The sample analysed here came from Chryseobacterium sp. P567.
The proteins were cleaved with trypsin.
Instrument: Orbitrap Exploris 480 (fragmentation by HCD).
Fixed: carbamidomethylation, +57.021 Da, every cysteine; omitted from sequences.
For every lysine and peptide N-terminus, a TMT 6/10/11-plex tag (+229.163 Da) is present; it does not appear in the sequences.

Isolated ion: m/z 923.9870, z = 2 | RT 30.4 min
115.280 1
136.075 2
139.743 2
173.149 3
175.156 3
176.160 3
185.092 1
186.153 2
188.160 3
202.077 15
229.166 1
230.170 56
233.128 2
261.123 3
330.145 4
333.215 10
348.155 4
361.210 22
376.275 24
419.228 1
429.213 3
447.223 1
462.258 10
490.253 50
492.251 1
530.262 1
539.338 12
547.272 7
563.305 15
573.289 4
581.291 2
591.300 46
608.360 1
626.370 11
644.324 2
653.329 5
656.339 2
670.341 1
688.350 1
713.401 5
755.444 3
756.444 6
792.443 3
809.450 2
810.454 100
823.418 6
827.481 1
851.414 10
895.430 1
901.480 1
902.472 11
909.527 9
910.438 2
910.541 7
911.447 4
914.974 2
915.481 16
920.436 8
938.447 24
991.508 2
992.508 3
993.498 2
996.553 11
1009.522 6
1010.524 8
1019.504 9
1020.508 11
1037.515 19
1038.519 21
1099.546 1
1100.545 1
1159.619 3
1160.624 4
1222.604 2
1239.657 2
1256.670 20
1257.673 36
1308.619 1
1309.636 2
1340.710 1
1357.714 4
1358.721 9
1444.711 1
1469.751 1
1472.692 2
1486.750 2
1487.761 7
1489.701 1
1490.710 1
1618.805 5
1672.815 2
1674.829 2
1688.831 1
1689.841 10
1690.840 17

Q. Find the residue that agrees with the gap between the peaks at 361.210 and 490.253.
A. A residue mass of 129.043, that of glutamate (E), matches the observed gap of 129.043.

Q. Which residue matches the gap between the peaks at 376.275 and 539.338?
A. A residue mass of 163.063, that of tyrosine (Y), matches the observed gap of 163.063.

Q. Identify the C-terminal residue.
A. Lysine, i.e. K.

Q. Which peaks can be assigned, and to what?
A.
  376.275 y1 +K
  539.338 y2 +Y
  626.370 y3 +S
  713.401 y4 +S
  810.454 y5 +P
  909.527 y6 +V
  996.553 y7 +S
  1159.619 y8 +Y
  1256.670 y9 +P
  1357.714 y10 +T
  1486.750 y11 +E
  361.210 b1 +M
  490.253 b2 +E
  591.300 b3 +T
  688.350 b4 +P
  851.414 b5 +Y
  938.447 b6 +S
  1037.515 b7 +V
  608.360 y3-H2O
  792.443 y5-H2O
  573.289 b3-H2O
  670.341 b4-H2O
  920.436 b6-H2O
  1019.504 b7-H2O
  333.215 a1
  462.258 a2
  563.305 a3
  823.418 a5
  1009.522 a7
  914.974 p-H2O++
  185.092 PS internal
  233.128 PY-CO internal
  261.123 PY internal
  330.145 PYS-H2O internal
  348.155 PYS internal
  447.223 PYSV internal
  136.075 Imm-Y
  230.170 intact tag
  1010.524 a7 isotope
  1020.508 b7-H2O isotope
  1038.519 b7 isotope
  1160.624 y8 isotope

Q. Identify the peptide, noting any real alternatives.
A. METPYSVPSSYK
Reliability: firm

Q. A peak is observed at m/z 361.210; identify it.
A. Identity of m/z 361.210: b1 - the first residue (M), charge 1+.

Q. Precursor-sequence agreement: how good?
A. Computed m/z 923.9867, giving +0.3 ppm error.